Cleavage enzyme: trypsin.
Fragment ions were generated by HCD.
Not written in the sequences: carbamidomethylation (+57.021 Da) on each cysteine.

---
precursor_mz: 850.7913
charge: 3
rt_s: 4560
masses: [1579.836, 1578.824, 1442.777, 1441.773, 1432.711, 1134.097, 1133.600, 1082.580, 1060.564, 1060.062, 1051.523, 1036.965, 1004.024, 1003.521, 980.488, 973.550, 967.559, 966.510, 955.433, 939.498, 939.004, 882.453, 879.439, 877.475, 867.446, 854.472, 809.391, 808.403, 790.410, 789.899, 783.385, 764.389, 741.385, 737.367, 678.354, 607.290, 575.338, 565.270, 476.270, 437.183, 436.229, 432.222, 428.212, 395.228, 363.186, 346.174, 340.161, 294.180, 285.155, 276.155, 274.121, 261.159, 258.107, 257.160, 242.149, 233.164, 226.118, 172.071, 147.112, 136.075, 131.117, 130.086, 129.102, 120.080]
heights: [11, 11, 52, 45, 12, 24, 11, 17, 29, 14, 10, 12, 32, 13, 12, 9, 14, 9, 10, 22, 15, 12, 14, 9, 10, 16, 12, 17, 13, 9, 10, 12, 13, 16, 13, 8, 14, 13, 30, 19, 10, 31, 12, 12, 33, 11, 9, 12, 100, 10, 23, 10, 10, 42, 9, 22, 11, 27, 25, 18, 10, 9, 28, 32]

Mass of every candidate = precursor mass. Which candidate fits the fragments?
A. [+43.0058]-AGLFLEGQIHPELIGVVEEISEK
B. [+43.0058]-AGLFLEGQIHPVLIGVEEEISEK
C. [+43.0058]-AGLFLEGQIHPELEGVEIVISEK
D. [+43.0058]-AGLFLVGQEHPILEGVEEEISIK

Answer: C
b and y ions matched: 13 for A, 13 for B, 16 for C and 7 for D.

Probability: 90%
Peak annotations: b3 (285.155), y13 13C (1442.777), y13 (1441.773), a3 (257.160), y3 (363.186), imm F (120.080), b4 (432.222), y4 (476.270), y19++ 13C (1060.564), y1-H2O (129.102), b2 (172.071), y1 (147.112), y20++ 13C (1134.097), int LF-CO (233.164), y17++ 13C (939.498), y17++ (939.004), y19++ (1060.062), y5 (575.338), y18++ (1003.521), b15-NH3++ (809.391), int LEGQ (428.212), y14 13C (1579.836), y20++ (1133.600), y14 (1578.824), int LF (261.159), b16++ (867.446), y2 (276.155), int GQIH (436.229), int QI (242.149), y9 (973.550), y1-NH3 (130.086)